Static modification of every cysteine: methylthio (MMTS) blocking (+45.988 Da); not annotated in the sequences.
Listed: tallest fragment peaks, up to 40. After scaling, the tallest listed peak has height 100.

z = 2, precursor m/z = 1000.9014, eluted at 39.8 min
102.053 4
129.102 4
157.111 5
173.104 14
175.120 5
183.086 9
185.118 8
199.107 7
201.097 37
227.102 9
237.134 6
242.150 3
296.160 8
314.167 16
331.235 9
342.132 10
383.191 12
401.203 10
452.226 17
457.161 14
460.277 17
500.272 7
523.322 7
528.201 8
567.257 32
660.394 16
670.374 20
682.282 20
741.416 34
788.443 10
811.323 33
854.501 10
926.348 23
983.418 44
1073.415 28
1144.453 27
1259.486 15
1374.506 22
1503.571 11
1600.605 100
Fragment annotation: a1 = 102.053; y1 = 175.120; int(PE-28) = 199.107; int(PE) = 227.102; b3-18 = 296.160; b3 = 314.167; int(PED) = 342.132; b4-18 = 383.191; b4 = 401.203; y3 = 452.226; y8-18^2 = 528.201; y4 = 567.257; y5 = 682.282; y6 = 811.323; y7 = 926.348; y8 = 1073.415; y9 = 1144.453; y10 = 1259.486; y11 = 1374.506; y12 = 1503.571; y13 = 1600.605
Call: EALSPEDDAFDEN[Deamidated]DYNR
P(correct): 99%
Close rivals: nothing close
Modifications: deamidation on N13
Chemical formula: C83H117N21O37
Precursor mass error: -1.8 ppm
Matched intensity: 61%

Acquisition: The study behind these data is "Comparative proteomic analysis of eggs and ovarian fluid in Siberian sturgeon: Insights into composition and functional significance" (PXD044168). The sample was taken from Acipenser baerii. Digest: trypsin. Data were collected on Orbitrap Exploris 480.